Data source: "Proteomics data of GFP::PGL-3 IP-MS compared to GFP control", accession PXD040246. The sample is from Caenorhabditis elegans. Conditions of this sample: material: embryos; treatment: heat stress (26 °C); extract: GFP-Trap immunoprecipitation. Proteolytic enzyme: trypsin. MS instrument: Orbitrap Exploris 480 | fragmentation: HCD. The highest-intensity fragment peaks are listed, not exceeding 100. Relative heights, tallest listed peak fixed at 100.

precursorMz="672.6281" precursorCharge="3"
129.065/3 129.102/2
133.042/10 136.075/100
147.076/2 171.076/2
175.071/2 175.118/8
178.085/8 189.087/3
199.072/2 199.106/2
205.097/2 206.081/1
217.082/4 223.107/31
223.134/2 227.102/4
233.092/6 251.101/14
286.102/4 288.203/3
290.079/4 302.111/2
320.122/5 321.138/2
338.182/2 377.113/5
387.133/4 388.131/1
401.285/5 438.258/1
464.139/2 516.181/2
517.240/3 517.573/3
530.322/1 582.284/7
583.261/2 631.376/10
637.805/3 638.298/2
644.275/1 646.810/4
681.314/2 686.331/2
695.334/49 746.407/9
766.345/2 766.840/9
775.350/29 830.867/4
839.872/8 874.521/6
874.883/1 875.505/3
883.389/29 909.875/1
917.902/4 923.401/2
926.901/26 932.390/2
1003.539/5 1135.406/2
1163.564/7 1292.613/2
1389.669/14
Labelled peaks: 175.118 (y1 +R), 288.203 (y2 +I), 401.285 (y3 +L), 530.322 (y4 +E), 631.376 (y5 +T), 746.407 (y6 +D), 1003.539 (y8 +EK), 1163.564 (y9 +C[+57.0215]), 582.284 (y9^2), 1292.613 (y10 +E), 646.810 (y10^2), 1389.669 (y11 +P), 695.334 (y11^2), 775.350 (y12^2 +C[+57.0215]), 839.872 (y13^2 +E), 883.389 (y14^2 +S), 926.901 (y15^2 +S), 251.101 (b2 +YS), 637.805 (y10-H2O^2), 638.298 (y10-NH3^2), 686.331 (y11-H2O^2), 766.345 (y12-H2O^2), 766.840 (y12-NH3^2), 830.867 (y13-H2O^2), 874.883 (y14-NH3^2), 917.902 (y15-H2O^2), 233.092 (b2-H2O), 320.122 (b3-H2O), 223.107 (a2), 147.076 (SS-CO internal), 175.071 (SS internal), 189.087 (SE-CO internal), 199.072 (SE-H2O internal), 199.106 (PE-CO internal), 217.082 (SE internal), 227.102 (PE internal), 290.079 (EC[+57.0215] internal), 377.113 (SEC[+57.0215] internal), 387.133 (EC[+57.0215]P internal), 133.042 (imm(C(cam))), 136.075 (imm(Y))
First choice: YSSEC[+57.0215]PEC[+57.0215]EKDTELIR
ID confidence: 0.99
PTMs: carbamidomethylation on C5 and carbamidomethylation on C8 | Molecular formula: C82H130N22O33S2 | Intensity explained: 88% | Order not fixed by the main ion series: E9-K10